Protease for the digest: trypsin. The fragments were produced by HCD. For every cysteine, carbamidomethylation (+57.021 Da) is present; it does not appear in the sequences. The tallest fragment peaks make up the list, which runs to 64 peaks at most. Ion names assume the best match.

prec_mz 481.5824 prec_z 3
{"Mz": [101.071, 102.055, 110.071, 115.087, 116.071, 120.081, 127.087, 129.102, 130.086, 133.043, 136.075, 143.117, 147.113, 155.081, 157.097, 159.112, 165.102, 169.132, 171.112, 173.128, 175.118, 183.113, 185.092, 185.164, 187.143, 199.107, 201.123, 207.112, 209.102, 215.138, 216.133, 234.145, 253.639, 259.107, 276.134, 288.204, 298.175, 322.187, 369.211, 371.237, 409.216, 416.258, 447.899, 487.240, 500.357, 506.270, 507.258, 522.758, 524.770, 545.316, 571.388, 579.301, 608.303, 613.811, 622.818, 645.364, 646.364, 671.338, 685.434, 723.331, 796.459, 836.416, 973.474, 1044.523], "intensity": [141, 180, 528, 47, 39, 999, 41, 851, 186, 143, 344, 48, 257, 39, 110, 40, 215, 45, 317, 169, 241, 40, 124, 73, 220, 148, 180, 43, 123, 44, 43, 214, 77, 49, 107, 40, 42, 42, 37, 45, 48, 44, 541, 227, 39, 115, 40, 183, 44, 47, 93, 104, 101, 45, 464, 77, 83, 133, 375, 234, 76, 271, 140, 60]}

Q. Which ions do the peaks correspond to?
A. {"y1": 147.11, "y2": 234.15, "y4": 507.26, "y5": 608.30, "y6": 723.33, "y7": 836.42, "y8": 973.47, "y8(2+)": 487.24, "y9(2+)": 522.76, "y10(2+)": 579.30, "y11(2+)": 622.82, "y12(2+)": 671.34, "y12(3+)": 447.90, "b2": 199.11, "y1-H2O": 129.10, "y1-NH3": 130.09, "y2-H2O": 216.13, "y11-H2O(2+)": 613.81, "b8-H2O(2+)": 409.22, "a2": 171.11, "int. PSL": 298.18, "int. LAH": 322.19, "int. PSLA": 369.21, "int. PSLAH": 506.27, "imm H": 110.07, "imm C(cam)": 133.04}

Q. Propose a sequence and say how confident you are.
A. TPSLAHLDTCLSK
Estimated confidence: 0.99